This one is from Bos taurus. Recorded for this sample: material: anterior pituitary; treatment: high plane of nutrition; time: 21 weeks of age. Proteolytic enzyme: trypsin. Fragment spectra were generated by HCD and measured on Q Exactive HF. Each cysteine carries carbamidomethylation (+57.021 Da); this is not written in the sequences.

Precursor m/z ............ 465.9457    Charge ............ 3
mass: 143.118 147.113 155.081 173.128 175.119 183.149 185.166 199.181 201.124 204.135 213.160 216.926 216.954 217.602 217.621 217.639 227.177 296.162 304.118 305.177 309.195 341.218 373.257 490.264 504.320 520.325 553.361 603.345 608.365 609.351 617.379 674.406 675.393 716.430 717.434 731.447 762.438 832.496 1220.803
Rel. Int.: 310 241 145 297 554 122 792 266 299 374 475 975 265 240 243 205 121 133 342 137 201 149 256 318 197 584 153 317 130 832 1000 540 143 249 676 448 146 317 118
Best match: QRPLNLGPFVVR, high, 99%
Chemical formula: C64H106N20O15; Theoretical neutral mass: 1394.8147 Da; Mass error: +0.4 ppm; Bonds covered: 6 of 11; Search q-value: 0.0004; Source protein: Large ribosomal subunit protein uL1m (MRPL1, A6QPQ5); Protein positions: 281-292; Measured neutral mass: 1394.815 Da; Order not fixed by the main ion series: Q1-N5
Assigned peaks: 175.119 -> y1 | 373.257 -> y3 | 520.325 -> y4 | 617.379 -> y5 | 309.195 -> y5²⁺ | 674.406 -> y6 | 609.351 -> b5 | 305.177 -> b5²⁺ | 762.438 -> b7-NH3 | 341.218 -> int(LNL)